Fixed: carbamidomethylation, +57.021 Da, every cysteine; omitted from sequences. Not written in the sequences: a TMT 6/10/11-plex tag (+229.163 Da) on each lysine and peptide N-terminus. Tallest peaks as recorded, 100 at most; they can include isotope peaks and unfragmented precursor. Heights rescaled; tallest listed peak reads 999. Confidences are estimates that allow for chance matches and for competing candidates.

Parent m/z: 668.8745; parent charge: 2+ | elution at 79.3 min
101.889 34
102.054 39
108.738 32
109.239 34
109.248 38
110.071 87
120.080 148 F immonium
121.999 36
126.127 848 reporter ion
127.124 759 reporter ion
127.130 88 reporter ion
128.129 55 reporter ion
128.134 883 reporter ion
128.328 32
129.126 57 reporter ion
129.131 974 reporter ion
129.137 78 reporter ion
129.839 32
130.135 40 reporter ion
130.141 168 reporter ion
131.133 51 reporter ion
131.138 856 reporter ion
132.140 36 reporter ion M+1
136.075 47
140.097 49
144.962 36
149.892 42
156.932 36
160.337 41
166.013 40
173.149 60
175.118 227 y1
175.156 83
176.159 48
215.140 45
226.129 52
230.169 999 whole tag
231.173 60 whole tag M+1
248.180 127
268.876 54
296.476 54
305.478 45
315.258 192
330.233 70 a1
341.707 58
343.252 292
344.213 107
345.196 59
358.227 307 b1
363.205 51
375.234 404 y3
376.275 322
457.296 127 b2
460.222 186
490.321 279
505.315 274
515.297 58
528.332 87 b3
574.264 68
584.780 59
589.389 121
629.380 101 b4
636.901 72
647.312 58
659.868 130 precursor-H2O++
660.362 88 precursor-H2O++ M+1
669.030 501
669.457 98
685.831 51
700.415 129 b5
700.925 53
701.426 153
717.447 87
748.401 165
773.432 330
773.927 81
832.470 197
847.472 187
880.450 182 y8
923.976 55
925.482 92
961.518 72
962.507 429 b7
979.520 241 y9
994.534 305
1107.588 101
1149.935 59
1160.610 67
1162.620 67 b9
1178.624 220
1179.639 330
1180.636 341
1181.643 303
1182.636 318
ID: QVATAFDLSR
P(correct): 0.99
Modified residues: only the fixed ones
Theoretical neutral mass: 1335.7350 Da
Matched intensity: 53%
Backbone bonds with an ion: 7 of 9
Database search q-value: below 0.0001
Organism: Felis catus
Measured neutral mass: 1335.734 Da
Residues the ladder does not order: F6-D7, L8-S9

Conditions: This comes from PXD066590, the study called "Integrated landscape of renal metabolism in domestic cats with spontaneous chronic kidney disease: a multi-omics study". Taxon: Felis catus. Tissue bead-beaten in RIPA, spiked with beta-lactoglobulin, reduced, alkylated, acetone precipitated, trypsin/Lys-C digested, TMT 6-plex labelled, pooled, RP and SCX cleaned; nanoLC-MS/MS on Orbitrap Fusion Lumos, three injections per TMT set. Sample details: material: kidney cortex. The proteins underwent trypsin digestion. These spectra were measured on Orbitrap Fusion Lumos.